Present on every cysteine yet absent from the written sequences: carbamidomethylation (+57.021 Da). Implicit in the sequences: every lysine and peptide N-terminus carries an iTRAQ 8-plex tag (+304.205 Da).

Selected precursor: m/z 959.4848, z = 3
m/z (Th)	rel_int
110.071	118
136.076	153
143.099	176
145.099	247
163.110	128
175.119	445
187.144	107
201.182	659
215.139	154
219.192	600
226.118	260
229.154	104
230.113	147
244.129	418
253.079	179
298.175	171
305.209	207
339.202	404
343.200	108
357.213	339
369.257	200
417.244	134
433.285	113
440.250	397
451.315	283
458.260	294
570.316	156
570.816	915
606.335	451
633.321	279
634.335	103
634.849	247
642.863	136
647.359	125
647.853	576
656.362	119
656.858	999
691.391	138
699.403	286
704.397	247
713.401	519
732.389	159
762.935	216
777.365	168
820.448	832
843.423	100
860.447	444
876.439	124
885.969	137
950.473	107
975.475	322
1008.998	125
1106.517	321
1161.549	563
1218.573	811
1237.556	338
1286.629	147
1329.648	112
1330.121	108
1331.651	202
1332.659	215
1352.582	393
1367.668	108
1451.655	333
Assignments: 175.119 = y1 | 187.144 = internal-TI-CO | 215.139 = internal-TI | 305.209 = tag ion | 369.257 = b1^2+ | 417.244 = y3 | 433.285 = b2^2+ | 570.816 = b4^2+ | 606.335 = b5^2+ | 633.321 = y5 | 647.853 = b6-H2O^2+ | 656.858 = b6^2+ | 704.397 = b7-H2O^2+ | 713.401 = b7^2+ | 732.389 = y6 | 762.935 = b8^2+ | 820.448 = b9^2+ | 843.423 = y7-NH3 | 860.447 = y7 | 885.969 = b10^2+ | 975.475 = y8 | 1008.998 = b12^2+ | 1106.517 = y9 | 1237.556 = y10 | 1352.582 = y11 | 1451.655 = y12
Top hit: KQCDATIVDMMDQVSEIER
Confidence: almost certain
Modified residues: only the fixed ones
Chemical formula: C105[13C]14H202N32[15N]2O41S3
Intensity explained: 50%
Cleavages seen: 15 of 18
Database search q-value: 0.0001
From protein: Dystonin (C7M84_001424, A0A423TTR8)
Protein positions: 432-450
Measured neutral mass: 2875.433 Da
Termini: one end was not made by the enzyme
Order not shown by the fragments: C3-D4, S15-E16, I17-E18

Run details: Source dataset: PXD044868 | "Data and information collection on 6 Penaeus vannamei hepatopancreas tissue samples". Material from Penaeus vannamei was analysed. Conditions of this sample: material: hepatopancreas; treatment: white spot syndrome virus infection; time: 12 h post infection. Protease for the digest: trypsin. Data acquired on Q Exactive HF.